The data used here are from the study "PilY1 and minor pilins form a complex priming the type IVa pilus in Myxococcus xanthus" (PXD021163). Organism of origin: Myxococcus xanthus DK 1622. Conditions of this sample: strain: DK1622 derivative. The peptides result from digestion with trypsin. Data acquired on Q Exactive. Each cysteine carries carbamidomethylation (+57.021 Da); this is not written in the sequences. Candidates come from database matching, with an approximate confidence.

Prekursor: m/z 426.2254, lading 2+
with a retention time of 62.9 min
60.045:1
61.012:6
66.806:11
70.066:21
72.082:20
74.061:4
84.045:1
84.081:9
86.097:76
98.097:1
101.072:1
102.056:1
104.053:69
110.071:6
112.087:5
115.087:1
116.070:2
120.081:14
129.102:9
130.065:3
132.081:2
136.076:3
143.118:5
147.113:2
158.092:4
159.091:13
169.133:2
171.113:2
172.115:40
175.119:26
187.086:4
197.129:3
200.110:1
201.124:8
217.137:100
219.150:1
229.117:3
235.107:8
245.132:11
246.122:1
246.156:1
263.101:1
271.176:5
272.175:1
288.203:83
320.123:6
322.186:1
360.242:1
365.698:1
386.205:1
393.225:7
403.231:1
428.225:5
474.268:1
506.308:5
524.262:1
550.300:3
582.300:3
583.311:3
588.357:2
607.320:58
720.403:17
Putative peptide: MLGFDIR (prob. 0.99)
Modifications: none | Chemical formula: C38H62N10O10S | Calculated mass: 850.4371 Da | Precursor mass error: -1.0 ppm | Explained intensity: 71% | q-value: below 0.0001 | Protein's organism: Myxococcus xanthus
Interpreted peaks: imm(L/I) 86.097, imm(M) 104.053, imm(R-NH3) 112.087, imm(F) 120.081, internal LG-CO 143.118, y1-NH3 158.092, internal LG 171.113, y1 175.119, internal DI-CO 201.124, a2 217.137, internal DI 229.117, internal FD-CO 235.107, b2 245.132, internal FD 263.101, y2-NH3 271.176, y2 288.203, internal GFD 320.123, y3-NH3 386.205, y3 403.231, y4 550.300, y5 607.320, y6 720.403